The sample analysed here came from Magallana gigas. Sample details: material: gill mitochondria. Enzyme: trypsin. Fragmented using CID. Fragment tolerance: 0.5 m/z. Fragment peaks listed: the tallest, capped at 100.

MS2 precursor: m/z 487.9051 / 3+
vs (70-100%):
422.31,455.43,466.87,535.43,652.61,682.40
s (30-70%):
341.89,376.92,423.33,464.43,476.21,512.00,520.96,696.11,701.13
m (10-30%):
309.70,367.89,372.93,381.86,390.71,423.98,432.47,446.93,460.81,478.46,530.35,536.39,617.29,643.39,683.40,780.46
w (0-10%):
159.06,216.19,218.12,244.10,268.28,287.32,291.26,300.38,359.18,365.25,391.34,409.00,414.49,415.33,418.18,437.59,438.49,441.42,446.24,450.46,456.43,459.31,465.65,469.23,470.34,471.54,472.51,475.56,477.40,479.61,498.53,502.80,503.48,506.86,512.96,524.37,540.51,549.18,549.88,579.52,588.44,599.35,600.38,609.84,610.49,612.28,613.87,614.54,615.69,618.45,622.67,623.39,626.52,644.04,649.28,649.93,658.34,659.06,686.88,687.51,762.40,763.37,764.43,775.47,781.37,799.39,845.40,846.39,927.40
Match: ASKQDSYM(+15.99)LGFAK [0.99]
Chemical formula: C64H100N16O21S
Error: -2.4 ppm
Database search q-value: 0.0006
Peaks accounted for: 535.43 [y5], 682.40 [y6], 652.61 [y11^2+], 455.43 [b8-H2O^2+], 422.31 [y4], 466.87 [y8^2+], 464.43 [b8^2+ or y12^3+], 341.89 [y6^2+], 696.11 [y12^2+], 512.00 [b9-H2O^2+], 520.96 [b9^2+], 381.86 [b7-H2O^2+], 536.39 [y5 iso1], 617.29 [b6], 683.40 [y6 iso1], 643.39 [y11-H2O^2+], 780.46 [b7], 390.71 [b7^2+], 530.35 [b5], 845.40 [y7], 618.45 [b6 iso1], 781.37 [b7 iso1], 846.39 [y7 iso1], 365.25 [y3], 415.33 [b4], 287.32 [b3], 927.40 [b8], 159.06 [b2], 218.12 [y2]